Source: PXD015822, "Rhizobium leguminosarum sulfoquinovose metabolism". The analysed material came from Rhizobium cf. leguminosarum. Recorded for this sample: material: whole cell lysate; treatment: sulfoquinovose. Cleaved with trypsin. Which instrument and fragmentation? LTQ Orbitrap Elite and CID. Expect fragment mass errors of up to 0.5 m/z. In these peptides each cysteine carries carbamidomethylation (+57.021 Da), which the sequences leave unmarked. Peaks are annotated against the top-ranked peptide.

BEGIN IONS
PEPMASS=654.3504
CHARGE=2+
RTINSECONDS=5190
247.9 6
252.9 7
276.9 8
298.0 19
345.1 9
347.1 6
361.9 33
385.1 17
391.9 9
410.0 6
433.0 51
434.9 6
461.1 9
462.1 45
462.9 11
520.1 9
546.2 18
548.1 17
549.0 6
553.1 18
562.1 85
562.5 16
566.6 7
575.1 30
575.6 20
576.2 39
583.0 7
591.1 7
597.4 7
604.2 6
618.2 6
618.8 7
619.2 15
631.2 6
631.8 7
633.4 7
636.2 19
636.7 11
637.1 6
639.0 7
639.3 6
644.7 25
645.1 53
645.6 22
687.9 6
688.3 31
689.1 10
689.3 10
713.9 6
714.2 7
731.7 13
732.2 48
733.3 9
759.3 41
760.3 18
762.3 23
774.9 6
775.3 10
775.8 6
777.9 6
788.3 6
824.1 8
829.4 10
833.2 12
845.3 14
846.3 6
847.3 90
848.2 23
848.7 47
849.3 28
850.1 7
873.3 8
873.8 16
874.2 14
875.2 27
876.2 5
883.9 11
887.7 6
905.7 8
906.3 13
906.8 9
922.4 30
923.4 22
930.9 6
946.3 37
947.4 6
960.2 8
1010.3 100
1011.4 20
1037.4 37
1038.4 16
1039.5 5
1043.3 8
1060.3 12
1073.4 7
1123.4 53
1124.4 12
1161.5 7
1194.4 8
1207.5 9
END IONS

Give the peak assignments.
247.9: y2 +TK | 361.9: y3 +N | 433.0: y4 +A | 546.2: y5 +I | 732.2: y6 +W | 847.3: y7 +D | 1010.3: y8 +Y | 1123.4: y9 +I | 562.1: y9++ | 1194.4: y10 +A | 298.0: b3 +LAI | 461.1: b4 +Y | 576.2: b5 +D | 762.3: b6 +W | 875.2: b7 +I | 946.3: b8 +A | 1060.3: b9 +N | 1161.5: b10 +T | 345.1: y3-NH3 | 714.2: y6-H2O | 1043.3: b9-NH3 | 548.1: a5 | 645.1: p-H2O++ | 733.3: y6 13C | 848.2: y7 13C | 876.2: b7 13C | 947.4: b8 13C | 1011.4: y8 13C | 1124.4: y9 13C

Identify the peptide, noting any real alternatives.
LAIYDWIANTK
Estimated confidence: almost certain

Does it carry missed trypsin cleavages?
It has none.

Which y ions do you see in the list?
y2, y3, y4, y5, y6, y7, y8, y9 and y10.